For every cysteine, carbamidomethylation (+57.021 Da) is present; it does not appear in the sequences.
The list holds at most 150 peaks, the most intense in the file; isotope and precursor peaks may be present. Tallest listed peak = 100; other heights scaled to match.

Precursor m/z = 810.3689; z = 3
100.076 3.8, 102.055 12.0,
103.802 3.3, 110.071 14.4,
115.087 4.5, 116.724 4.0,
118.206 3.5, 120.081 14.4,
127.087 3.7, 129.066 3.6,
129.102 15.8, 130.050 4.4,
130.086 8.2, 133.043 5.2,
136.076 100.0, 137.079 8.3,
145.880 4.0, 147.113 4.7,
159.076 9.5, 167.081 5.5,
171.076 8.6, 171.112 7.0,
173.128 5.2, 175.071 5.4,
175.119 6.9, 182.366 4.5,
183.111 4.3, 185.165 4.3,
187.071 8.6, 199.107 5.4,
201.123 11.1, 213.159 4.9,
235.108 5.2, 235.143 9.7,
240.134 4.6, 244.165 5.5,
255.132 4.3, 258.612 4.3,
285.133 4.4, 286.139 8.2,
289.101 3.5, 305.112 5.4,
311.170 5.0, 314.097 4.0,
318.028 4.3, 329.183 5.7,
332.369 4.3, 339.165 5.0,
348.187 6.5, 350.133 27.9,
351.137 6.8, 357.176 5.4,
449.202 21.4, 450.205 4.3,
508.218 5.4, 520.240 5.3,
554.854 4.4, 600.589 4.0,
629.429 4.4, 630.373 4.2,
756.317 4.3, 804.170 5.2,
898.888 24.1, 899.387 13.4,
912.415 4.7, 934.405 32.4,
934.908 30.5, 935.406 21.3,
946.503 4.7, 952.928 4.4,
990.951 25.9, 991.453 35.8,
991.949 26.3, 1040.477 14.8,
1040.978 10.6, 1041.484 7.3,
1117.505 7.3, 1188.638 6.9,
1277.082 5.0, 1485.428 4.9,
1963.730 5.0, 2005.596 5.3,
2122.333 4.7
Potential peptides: {"DAYVLAN(+0.98)GLAYCPDHFICSNK": 0.95}
Modified residues: deamidation on N7
Calculated mass: 2428.0828 Da
Mass error: +0.9 ppm
Share of listed intensity explained: 70%
Bonds covered: 10 of 20
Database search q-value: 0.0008
From protein: BMA-ALP-1 (Bma-alp-1, A0A4E9EU71)
Protein's organism: Brugia malayi
Order not fixed by the main ion series: D1-A2, N7-L9, A10-C12, P13-I17, S19-N20
Identified fragments:
147.113: y1 +K
348.187: y3 +SN
508.218: y4 +C
1117.505: y9
756.317: y12^2 +AYC
898.888: y15^2 +N(+0.98)GL
934.405: y16^2 +A
990.951: y17^2 +L
1040.477: y18^2 +V
187.071: b2 +DA
350.133: b3 +Y
449.202: b4 +V
129.102: y1-H2O
130.086: y1-NH3
952.928: b17-NH3^2
159.076: a2
171.112: int. GL
185.165: int. VL-CO
213.159: int. VL
235.108: int. AY
285.133: int. HF
286.139: int. N(+0.98)GL
357.176: int. LAN(+0.98)G
110.071: imm(H)
120.081: imm(F)
133.043: imm(C(cam))
136.076: imm(Y)
137.079: imm(Y) isotope
351.137: b3 isotope
450.205: b4 isotope
899.387: y15^2 isotope
934.908: y16^2 isotope
935.406: y16^2 2nd isotope
991.453: y17^2 isotope
991.949: y17^2 2nd isotope
1040.978: y18^2 isotope
1041.484: y18^2 2nd isotope

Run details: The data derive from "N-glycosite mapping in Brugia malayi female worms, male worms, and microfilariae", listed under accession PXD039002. Sample species: Brugia malayi. The sample: material: whole worms; time: adult male; treatment: PNGase F deglycosylation in 18O water; extract: total tryptic peptides (no enrichment). Enzyme: trypsin. Recorded on Q Exactive.